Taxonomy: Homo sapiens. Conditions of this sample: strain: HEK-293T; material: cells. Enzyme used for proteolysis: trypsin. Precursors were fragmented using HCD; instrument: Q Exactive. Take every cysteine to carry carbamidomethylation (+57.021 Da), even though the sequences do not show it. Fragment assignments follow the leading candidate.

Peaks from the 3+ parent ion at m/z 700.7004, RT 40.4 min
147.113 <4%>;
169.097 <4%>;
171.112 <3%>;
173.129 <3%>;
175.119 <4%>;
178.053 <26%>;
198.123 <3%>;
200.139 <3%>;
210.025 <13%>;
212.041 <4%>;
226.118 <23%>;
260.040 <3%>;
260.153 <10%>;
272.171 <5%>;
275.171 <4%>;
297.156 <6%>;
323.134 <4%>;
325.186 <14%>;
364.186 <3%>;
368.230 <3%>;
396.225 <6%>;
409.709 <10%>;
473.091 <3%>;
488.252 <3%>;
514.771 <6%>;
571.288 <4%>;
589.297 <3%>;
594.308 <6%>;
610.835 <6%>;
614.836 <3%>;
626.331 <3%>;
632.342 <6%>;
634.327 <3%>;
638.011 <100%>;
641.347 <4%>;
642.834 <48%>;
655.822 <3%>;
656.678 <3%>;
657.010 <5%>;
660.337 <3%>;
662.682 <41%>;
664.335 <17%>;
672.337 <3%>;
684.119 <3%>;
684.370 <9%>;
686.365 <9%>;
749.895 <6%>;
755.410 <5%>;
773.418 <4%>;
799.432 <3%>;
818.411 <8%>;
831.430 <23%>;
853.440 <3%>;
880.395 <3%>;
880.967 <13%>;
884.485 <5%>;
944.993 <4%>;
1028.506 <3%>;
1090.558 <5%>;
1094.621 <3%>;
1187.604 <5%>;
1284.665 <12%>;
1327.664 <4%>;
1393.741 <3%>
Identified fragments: nothing assigned
ID: unidentified